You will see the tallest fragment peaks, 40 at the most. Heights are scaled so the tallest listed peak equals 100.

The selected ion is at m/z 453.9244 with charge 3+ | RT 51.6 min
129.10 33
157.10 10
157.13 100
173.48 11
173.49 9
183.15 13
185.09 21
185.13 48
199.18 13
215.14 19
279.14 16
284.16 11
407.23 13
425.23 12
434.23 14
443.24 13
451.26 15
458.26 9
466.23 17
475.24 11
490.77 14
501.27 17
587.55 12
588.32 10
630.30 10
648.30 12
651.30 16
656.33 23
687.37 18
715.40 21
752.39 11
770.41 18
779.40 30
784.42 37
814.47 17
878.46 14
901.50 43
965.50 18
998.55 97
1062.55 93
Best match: ALLPSVKEDKM[+15.9949]L (prob. 0.99)
Calculated mass: 1358.7479 Da
Intensity explained: 66%
Bonds covered: 8 of 11
Species: Homo sapiens
Neutral mass: 1358.751 Da
Order not fixed by the main ion series: A1-L2, E8-D9, M11-L12
Assignments: a2 (157.13), y9-CH4SO (998.55), y9 (1062.55), b2 (185.13), y8-CH4SO (901.50), y6 (779.40), PSVKED internal (656.33), y6-CH4SO (715.40), y2-CH4SO (215.14), y8 (965.50), KEDK internal (501.27), y7-CH4SO (814.47), y2 (279.14), y5 (651.30), y7 (878.46), y3 (407.23), PSV internal (284.16), y10++ (588.32), y4-CH4SO (458.26)

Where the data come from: The sample derives from Homo sapiens. Experimental condition: run type: fraction series; strain: SK-N-MC expressing HLA-A*02:01; material: cells; health: Ewing sarcoma; treatment: untreated; extract: HLA class I peptides (bb7.2 immunoprecipitation); fraction: 2. Peptides analyzed as is, no protease digest. Data were collected on Orbitrap Fusion.